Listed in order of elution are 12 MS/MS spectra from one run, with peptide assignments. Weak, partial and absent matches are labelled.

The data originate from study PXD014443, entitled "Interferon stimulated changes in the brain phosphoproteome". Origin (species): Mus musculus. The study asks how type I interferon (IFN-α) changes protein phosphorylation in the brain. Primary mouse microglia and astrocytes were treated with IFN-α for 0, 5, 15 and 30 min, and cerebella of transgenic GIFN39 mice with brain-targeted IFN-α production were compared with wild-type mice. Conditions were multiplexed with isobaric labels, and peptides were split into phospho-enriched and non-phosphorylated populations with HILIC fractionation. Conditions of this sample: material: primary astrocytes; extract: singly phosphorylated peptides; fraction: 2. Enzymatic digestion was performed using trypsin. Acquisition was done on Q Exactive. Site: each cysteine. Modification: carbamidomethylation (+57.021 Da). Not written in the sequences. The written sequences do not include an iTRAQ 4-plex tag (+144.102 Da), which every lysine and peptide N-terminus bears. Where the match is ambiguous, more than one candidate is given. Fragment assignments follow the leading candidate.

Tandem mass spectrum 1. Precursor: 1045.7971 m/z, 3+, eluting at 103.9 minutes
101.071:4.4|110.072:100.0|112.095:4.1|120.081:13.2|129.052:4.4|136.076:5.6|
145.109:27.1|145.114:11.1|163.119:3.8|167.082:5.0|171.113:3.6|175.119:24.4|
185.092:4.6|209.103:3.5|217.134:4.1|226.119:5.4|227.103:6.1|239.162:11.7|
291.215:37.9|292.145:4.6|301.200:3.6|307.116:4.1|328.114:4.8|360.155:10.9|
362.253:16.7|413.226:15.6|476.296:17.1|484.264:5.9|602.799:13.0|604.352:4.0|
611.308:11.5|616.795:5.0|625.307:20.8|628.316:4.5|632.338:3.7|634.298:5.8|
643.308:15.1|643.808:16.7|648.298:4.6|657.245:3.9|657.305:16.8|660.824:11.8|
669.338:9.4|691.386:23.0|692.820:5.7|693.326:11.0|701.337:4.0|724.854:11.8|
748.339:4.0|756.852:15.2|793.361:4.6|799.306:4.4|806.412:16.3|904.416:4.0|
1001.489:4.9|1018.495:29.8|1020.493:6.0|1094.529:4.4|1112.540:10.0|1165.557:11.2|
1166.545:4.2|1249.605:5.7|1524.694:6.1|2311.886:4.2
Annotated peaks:
mz,ion
101.07,immonium Q
110.07,immonium H
120.08,immonium F
145.11,intact tag
209.10,int HA
226.12,int QP
291.22,y1
292.15,b1
328.11,int PDD
360.16,int PFD
362.25,y2
413.23,b3-CH4SO
476.30,y3
484.26,b4-CH4SO
604.35,y4
628.32,b6-CH4SO
657.25,int PDDSQN
657.31,b12-H3PO4^2
691.39,y5
692.82,b13-H3PO4^2
693.33,b13-H3PO4^2 13C
756.85,b14-H3PO4^2
793.36,b7
806.41,y6
904.42,y7-NH3
1018.50,y8
1165.56,y9
1524.69,y12
Putative peptide: M[+15.9949]GQAGSTISNS[+79.9663]HAQPFDFPDDSQNAK isolated at M+1 (50%); else M[+15.9949]GQAGSTIS[+79.9663]NSHAQPFDFPDDSQNAK isolated at M+1 (40%)

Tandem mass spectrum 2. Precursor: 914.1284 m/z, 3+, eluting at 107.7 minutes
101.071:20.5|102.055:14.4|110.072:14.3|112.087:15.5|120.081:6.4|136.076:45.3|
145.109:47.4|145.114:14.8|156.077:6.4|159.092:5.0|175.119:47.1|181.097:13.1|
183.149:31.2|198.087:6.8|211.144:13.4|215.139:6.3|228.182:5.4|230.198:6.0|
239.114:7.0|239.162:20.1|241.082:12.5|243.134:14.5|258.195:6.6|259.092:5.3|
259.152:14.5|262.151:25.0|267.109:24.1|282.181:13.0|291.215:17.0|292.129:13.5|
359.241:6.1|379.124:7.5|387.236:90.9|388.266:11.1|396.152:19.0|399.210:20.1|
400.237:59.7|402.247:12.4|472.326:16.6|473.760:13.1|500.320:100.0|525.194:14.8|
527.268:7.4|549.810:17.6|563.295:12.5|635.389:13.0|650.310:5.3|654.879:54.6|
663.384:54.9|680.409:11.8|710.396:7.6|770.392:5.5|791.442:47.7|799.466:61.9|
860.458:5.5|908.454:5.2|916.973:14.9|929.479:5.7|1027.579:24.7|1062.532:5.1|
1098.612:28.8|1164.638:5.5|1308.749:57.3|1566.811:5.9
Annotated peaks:
mz,ion
101.07,immonium Q
102.06,immonium E
110.07,immonium H
112.09,immonium R-NH3
136.08,immonium Y
145.11,intact tag
175.12,y1
183.15,int PI-CO
211.14,int PI
215.14,int EI-CO
230.20,a1
241.08,int EE-H2O
243.13,int EI
258.20,b1
259.09,int EE
262.15,y2
282.18,int PIA
292.13,int YQ
359.24,a2
387.24,b2
399.21,y3
400.24,y5^2
472.33,a3
500.32,b3
527.27,y4
549.81,y8^2
635.39,a4
654.88,y10^2
663.38,b4
710.40,y11-H2O^2
791.44,b5
799.47,y5
860.46,b6-H3PO4
1027.58,y7
1098.61,y8
1308.75,y10
Putative peptide: LEIYQS[+79.9663]SQEEPIALDKQHSR isolated at M+1 (50%); else LEIYQSS[+79.9663]QEEPIALDKQHSR isolated at M+1 (45%)

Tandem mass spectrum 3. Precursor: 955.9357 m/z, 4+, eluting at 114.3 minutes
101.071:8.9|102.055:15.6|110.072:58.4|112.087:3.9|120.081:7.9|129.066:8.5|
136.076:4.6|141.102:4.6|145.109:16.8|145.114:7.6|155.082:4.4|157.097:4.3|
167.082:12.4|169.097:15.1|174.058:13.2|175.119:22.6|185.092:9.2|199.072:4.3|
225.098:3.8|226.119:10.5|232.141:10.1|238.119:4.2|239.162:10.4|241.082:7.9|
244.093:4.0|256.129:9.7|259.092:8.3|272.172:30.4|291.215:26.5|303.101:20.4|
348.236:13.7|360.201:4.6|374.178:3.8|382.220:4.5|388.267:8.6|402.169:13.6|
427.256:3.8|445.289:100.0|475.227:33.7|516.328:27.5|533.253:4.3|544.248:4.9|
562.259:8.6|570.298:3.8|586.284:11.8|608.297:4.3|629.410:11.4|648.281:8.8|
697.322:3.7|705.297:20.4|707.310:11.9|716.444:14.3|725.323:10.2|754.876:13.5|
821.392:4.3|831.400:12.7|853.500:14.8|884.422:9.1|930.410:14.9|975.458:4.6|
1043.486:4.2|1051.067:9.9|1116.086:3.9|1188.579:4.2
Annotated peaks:
mz,ion
101.07,immonium Q
110.07,immonium H
112.09,immonium R-NH3
120.08,immonium F
136.08,immonium Y
141.10,int AP-CO
145.11,intact tag
155.08,int PG
157.10,int SP-CO
167.08,int SP-H2O
169.10,int AP
185.09,int SP
225.10,int SH
226.12,int APG
232.14,b1
244.09,int QD
291.22,y1
348.24,y2
360.20,b2
427.26,y7^2
445.29,y3
475.23,b3
516.33,y4
544.25,b4-H2O
562.26,b4
629.41,y5
707.31,b5-H2O
716.44,y6
725.32,b5
831.40,b14-H3PO4^2
853.50,y7
930.41,y16-NH3^2
Putative peptide: SQDSYPVSPRPFSS[+79.9663]PSM[+15.9949]S[+79.9663]PSHGMSIHSLAPGK isolated at M+1 (20%); else SQDSYPVS[+79.9663]PRPFSSPSM[+15.9949]S[+79.9663]PSHGMSIHSLAPGK isolated at M+1 (20%); else SQDSYPVS[+79.9663]PRPFSS[+79.9663]PSM[+15.9949]SPSHGMSIHSLAPGK isolated at M+1 (5%); else SQDSYPVSPRPFSS[+79.9663]PSM[+15.9949]SPS[+79.9663]HGMSIHSLAPGK isolated at M+1 (5%); else something unlisted (50%)

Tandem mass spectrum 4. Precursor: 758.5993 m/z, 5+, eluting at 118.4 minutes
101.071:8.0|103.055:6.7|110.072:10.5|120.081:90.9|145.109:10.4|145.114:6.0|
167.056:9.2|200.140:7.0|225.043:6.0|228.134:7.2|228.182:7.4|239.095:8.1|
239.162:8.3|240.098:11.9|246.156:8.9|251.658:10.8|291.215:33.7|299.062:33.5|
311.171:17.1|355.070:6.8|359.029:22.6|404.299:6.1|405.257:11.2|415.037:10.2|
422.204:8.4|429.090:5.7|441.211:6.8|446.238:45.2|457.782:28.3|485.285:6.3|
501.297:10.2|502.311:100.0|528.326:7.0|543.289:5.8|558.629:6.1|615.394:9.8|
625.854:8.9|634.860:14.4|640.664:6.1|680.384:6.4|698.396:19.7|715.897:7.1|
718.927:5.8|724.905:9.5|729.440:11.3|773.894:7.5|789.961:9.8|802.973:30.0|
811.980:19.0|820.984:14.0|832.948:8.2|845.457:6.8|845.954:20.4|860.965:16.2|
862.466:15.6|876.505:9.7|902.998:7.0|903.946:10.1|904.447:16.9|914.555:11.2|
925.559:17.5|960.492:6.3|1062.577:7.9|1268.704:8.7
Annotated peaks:
mz,ion
101.07,immonium Q
120.08,immonium F
145.11,intact tag
200.14,int NL-CO
228.13,int NL
246.16,b1
251.66,y3^2
291.22,y1
311.17,int PVN
405.26,y2
441.21,int PTQN
446.24,b3
457.78,b6^2
485.29,y3-NH3
501.30,b7^2
502.31,y3
528.33,int PASK
543.29,b4
615.39,y4
634.86,b10-H3PO4^2
729.44,y5
773.89,b12-H2O^2
811.98,y13-H3PO4^2
860.97,y13^2
903.95,b14^2
904.45,b14^2 13C
914.56,b6
925.56,y7
960.49,b15^2
1268.70,b10-H3PO4
Putative peptide: TAEPVKSPTS[+79.9663]PTQNLFPASKTS[+79.9663]PVNLPNK isolated at M+2 (60%); else TAEPVKSPTS[+79.9663]PTQNLFPAS[+79.9663]KTSPVNLPNK isolated at M+2 (10%); else TAEPVKSPTS[+79.9663]PTQNLFPASKT[+79.9663]SPVNLPNK isolated at M+2 (5%); else TAEPVKSPT[+79.9663]SPTQNLFPASKTS[+79.9663]PVNLPNK isolated at M+2 (5%); else something unlisted (20%)

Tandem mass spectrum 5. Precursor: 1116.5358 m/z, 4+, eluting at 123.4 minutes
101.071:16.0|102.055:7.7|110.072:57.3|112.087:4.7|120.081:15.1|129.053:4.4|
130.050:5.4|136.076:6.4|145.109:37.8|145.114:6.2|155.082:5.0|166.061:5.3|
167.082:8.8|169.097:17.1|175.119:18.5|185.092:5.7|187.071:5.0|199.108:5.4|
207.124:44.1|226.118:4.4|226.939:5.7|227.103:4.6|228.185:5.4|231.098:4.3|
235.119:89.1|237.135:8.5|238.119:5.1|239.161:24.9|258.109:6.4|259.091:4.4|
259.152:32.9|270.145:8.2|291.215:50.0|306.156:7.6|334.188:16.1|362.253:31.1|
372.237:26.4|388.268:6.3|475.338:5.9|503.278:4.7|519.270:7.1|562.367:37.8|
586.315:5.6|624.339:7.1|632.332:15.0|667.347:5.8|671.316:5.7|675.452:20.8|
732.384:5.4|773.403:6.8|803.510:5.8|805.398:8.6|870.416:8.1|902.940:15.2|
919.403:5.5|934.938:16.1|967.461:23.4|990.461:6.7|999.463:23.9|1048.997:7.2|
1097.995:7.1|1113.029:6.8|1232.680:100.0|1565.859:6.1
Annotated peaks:
mz,ion
101.07,immonium Q
102.06,immonium E
110.07,immonium H
120.08,immonium F
145.11,intact tag
169.10,int AP
187.07,int EG
207.12,int PH-CO
231.10,int TE
235.12,int PH
237.14,int HV
258.11,int GEA
259.09,int EE
259.15,b1
270.15,int PAT
291.22,y1
306.16,int APH
334.19,int PHV
362.25,y2
372.24,b2
475.34,y3
503.28,b3
562.37,y4
586.32,b4-H2O
624.34,b8^2
671.32,int PATCQL
675.45,y5
732.38,b5
803.51,y6
870.42,b12-H3PO4^2
919.40,b12^2
934.94,b13-H3PO4^2
999.46,b14-H3PO4^2
1049.00,b15-H3PO4^2
1098.00,b15^2
1113.03,b16-H3PO4^2
1232.68,y10
1565.86,y13
Putative peptide: NIMTQQKDS[+79.9663]FEM[+15.9949]EEVQSTEGEAPHVPATCQLSLAK isolated at M+1 (80%); else NIMT[+79.9663]QQKDSFEM[+15.9949]EEVQSTEGEAPHVPATCQLSLAK isolated at M+1 (15%)

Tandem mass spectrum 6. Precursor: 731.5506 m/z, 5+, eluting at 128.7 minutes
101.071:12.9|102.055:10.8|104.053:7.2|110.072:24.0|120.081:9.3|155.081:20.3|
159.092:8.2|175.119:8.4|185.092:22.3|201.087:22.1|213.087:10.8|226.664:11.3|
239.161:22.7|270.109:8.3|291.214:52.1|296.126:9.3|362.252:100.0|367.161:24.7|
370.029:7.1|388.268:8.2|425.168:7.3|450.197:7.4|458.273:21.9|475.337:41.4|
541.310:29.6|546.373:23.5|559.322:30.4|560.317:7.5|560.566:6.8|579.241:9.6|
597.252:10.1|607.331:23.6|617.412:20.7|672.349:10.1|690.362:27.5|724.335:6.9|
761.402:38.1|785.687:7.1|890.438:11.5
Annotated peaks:
mz,ion
101.07,immonium Q
102.06,immonium E
104.05,immonium M
110.07,immonium H
155.08,int PG
185.09,int PS
201.09,int AE
213.09,int PD
270.11,int GPD
291.21,y1
362.25,y2
367.16,int PGPD
458.27,b3
475.34,y3
541.31,b4-H2O
546.37,y4
559.32,b4
597.25,int PGPDTE
607.33,y11^2
617.41,y5
672.35,b5-H2O
690.36,b5
761.40,b6
890.44,b7
Putative peptide: ALETMAEQTTDVVHS[+79.9663]PSTDTTPGPDTEAALAK isolated at M+1 (35%); else ALETMAEQTTDVVHSPSTDTT[+79.9663]PGPDTEAALAK isolated at M+1 (20%); else ALETMAEQT[+79.9663]TDVVHSPSTDTTPGPDTEAALAK isolated at M+1 (10%); else ALETMAEQTTDVVHSPS[+79.9663]TDTTPGPDTEAALAK isolated at M+1 (10%); else something unlisted (25%)

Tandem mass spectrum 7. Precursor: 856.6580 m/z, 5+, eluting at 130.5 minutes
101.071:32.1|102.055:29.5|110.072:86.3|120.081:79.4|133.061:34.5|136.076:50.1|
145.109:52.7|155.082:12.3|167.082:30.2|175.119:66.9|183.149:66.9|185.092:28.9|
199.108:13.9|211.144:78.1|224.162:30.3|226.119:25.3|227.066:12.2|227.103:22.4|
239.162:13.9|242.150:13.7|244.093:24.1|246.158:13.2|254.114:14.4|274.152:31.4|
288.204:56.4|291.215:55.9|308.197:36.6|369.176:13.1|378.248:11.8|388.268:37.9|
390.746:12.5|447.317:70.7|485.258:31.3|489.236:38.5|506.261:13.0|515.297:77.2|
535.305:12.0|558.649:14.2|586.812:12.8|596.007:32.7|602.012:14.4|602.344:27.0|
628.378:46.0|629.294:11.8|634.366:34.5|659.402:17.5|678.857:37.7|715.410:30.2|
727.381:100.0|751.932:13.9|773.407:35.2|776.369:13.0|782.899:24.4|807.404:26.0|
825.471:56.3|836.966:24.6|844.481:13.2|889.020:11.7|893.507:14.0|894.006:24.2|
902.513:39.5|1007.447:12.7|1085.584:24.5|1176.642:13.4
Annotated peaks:
mz,ion
101.07,immonium Q
102.06,immonium E
110.07,immonium H
136.08,immonium Y
145.11,intact tag
167.08,int SP-H2O
175.12,y1
183.15,int LP-CO
185.09,int SP
211.14,int LP
224.16,y2^2
226.12,int QP
242.15,int IQ
244.09,int DQ
246.16,a1
274.15,b1
308.20,int LPP
369.18,int SPSP
447.32,y2
489.24,int PLYD
515.30,b3
535.31,b12^3
586.81,y9-H3PO4^2
602.01,b14^3
602.34,b14^3 13C
628.38,b4
629.29,int PPSSPY
634.37,b15^3
659.40,y4
678.86,y11-H3PO4^2
715.41,b5
727.38,y12-H3PO4^2
751.93,b11^2
776.37,y12^2
825.47,y6-H3PO4
836.97,b13-H2O^2
893.51,b14-H2O^2
894.01,b14-NH3^2
902.51,b14^2
1085.58,y8-H3PO4
Putative peptide: EIQISPSPKPHTSLPPLPLYDQPPSSPYPS[+79.9663]PDKR isolated at M+1 (90%)

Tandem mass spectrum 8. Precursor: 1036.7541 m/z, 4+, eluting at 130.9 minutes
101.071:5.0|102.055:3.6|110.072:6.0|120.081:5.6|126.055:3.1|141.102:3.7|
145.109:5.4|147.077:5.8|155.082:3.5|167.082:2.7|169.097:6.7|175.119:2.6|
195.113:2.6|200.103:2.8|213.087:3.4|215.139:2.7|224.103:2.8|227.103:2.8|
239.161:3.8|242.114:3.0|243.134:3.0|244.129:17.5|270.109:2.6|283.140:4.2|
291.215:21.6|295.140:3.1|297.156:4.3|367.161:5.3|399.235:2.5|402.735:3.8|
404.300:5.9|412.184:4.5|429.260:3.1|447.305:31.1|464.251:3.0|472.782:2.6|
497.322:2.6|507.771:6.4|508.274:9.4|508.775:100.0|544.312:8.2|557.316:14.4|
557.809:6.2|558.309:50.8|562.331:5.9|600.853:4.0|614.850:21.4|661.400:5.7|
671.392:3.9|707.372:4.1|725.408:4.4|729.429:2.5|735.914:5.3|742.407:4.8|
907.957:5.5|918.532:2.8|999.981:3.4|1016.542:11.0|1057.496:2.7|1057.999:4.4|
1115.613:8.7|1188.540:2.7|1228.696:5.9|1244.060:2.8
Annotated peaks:
mz,ion
101.07,immonium Q
102.06,immonium E
110.07,immonium H
120.08,immonium F
145.11,intact tag
155.08,int GP
200.10,int AQ
213.09,int PD
215.14,int IE-CO
224.10,int SGP-H2O
242.11,int SGP
243.13,int IE
270.11,int GPD
291.22,y1
402.74,b5^2
447.31,y3
508.78,b7^2
558.31,b8^2
562.33,y4
614.85,b9^2
661.40,y5
671.39,b10^2
729.43,b4-H2O
735.91,b11^2
742.41,y13^2
907.96,y16^2
918.53,y8
999.98,y18-H3PO4^2
1016.54,b7
1057.50,y19-H3PO4^2
1058.00,y19-H3PO4^2 13C
1115.61,b8
1188.54,y21-H3PO4^2
1228.70,b9
Putative peptide: KGWSGPDVIIEAQFDDS[+79.9663]DSEDRHGNTSGLVDGVK isolated at M+1 (80%); else KGWSGPDVIIEAQFDDSDS[+79.9663]EDRHGNTSGLVDGVK isolated at M+1 (5%); else something unlisted (15%)

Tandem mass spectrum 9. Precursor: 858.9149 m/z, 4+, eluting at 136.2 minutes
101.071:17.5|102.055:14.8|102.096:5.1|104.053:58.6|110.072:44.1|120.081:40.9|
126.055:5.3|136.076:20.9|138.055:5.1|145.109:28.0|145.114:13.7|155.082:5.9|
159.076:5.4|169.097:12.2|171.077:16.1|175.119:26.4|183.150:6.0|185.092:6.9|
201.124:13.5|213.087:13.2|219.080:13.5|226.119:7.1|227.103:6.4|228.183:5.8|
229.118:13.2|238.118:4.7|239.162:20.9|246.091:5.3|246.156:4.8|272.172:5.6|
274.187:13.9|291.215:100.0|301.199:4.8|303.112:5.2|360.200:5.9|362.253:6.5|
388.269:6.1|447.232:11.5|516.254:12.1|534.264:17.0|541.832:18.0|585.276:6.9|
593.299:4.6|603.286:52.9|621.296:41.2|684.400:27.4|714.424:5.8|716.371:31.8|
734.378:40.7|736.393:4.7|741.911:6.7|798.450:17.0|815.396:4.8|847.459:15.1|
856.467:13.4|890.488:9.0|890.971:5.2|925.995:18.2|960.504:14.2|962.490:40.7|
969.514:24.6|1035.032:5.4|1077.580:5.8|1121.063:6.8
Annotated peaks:
mz,ion
101.07,immonium Q
104.05,immonium M
120.08,immonium F
145.11,intact tag
159.08,int SA
201.12,int SL
219.08,int MS
229.12,int LD
246.09,int NM
274.19,y1-NH3
291.22,y1
303.11,int MGN
360.20,b2
447.23,b3
516.25,b4-H2O
534.26,b4
541.83,y6^2
593.30,a5
603.29,b5-H2O
621.30,b5
684.40,y9^2
716.37,b6-H2O
734.38,b6
741.91,y10^2
798.45,y11^2
847.46,b7
926.00,y14-H3PO4^2
962.49,b8
969.51,y15-H3PO4^2
1035.03,y16-H3PO4^2
Putative peptide: SQSSSLLDMGNMSAS[+79.9663]DLDVADRTKFDK isolated at M+2 (90%); else SQSSSLLDMGNMS[+79.9663]ASDLDVADRTKFDK isolated at M+2 (5%)

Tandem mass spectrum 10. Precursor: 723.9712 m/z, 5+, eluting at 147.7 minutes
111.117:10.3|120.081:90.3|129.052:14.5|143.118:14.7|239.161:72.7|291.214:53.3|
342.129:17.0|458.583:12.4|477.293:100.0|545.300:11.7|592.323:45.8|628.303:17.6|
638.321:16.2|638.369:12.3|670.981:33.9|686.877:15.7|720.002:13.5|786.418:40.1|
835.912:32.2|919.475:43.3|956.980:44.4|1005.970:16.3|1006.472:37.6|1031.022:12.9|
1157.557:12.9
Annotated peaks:
mz,ion
120.08,immonium F
291.21,y1
342.13,int PDE
477.29,y2
592.32,y3
670.98,b16^3
686.88,b11-H3PO4^2
720.00,b17^3
786.42,b13-H3PO4^2
919.48,y7
956.98,b16-H3PO4^2
1005.97,b16^2
1006.47,b16^2 13C
1157.56,b19^2
Putative peptide: GREGS[+79.9663]LTGTKDQAPDEFVGLGLVGGNVDWK isolated at M+1 (40%); else GREGSLT[+79.9663]GTKDQAPDEFVGLGLVGGNVDWK isolated at M+1 (25%); else GREGSLTGT[+79.9663]KDQAPDEFVGLGLVGGNVDWK isolated at M+1 (20%)

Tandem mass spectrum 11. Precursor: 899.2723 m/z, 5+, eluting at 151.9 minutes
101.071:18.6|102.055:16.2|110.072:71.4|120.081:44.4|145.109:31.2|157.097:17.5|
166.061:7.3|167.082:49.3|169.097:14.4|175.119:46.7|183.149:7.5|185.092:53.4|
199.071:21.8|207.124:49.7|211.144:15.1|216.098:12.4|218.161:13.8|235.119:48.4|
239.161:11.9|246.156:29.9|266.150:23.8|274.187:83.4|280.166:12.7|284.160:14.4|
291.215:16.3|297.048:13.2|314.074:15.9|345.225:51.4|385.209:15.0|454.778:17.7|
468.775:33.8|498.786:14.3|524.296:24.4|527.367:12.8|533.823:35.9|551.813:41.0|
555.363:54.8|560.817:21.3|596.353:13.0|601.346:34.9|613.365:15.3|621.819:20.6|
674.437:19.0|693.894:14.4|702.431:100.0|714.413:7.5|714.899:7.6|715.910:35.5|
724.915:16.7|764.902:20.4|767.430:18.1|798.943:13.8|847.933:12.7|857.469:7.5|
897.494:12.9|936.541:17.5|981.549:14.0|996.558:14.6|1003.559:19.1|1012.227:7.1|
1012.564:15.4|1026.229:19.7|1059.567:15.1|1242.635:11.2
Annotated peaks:
mz,ion
101.07,immonium Q
102.06,immonium E
110.07,immonium H
120.08,immonium F
145.11,intact tag
157.10,int PS-CO
167.08,int PS-H2O
169.10,int PA
175.12,y1
183.15,int PL-CO
185.09,int PS
207.12,int PH-CO
211.14,int PL
218.16,a1
235.12,int PH
246.16,b1
266.15,int VPS-H2O
274.19,y2
284.16,int VPS
345.23,b2
385.21,int PSLS
468.78,b7^2
527.37,a4
533.82,y9^2
551.81,b9-H3PO4^2
555.36,b4
601.35,b10-H3PO4^2
613.37,y5
674.44,a5
702.43,b5
714.41,y6
715.91,y13-H3PO4^2
764.90,y13^2
847.93,y15-H2O^2
936.54,b7
1012.56,y19-H3PO4^2
Putative peptide: TVPLFPHPS[+79.9663]VPSLSPTESKPALQPSPPTS[+79.9663]PVRTPLEVR isolated at M+1 (25%); else TVPLFPHPSVPSLSPTESKPALQPS[+79.9663]PPTS[+79.9663]PVRTPLEVR isolated at M+1 (25%); else TVPLFPHPS[+79.9663]VPSLSPTESKPALQPS[+79.9663]PPTSPVRTPLEVR isolated at M+1 (10%); else TVPLFPHPSVPSLS[+79.9663]PTESKPALQPSPPTS[+79.9663]PVRTPLEVR isolated at M+1 (5%); else something unlisted (35%)

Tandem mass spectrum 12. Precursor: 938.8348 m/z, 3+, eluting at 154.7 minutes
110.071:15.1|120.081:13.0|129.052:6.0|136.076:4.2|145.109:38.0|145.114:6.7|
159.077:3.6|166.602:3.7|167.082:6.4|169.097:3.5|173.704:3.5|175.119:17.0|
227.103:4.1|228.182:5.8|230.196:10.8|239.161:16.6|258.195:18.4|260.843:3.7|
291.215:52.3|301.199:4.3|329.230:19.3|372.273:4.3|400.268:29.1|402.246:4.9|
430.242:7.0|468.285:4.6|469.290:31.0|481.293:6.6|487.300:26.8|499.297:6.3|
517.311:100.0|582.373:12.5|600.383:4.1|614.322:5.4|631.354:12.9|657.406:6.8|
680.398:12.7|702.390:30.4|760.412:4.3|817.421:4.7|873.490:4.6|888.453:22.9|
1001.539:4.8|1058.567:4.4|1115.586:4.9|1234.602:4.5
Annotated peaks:
mz,ion
120.08,immonium F
145.11,intact tag
159.08,int AS
227.10,int PE
230.20,a1
258.20,b1
291.22,y1
329.23,b2
372.27,a3
400.27,b3
402.25,y2-H2O
469.29,b4-H2O
487.30,b4
499.30,y3-H2O
517.31,y3
582.37,b5-H2O
600.38,b5
614.32,y4-NH3
631.35,y4
657.41,b6
680.40,b11-H3PO4^2
702.39,y5
817.42,y6
873.49,b8-H3PO4
888.45,y7
1001.54,y8
1058.57,y17-H3PO4^2
1115.59,y9
Putative peptide: LAASLGFS[+79.9663]VDKLQNIADANPEK isolated at M+1 (98%)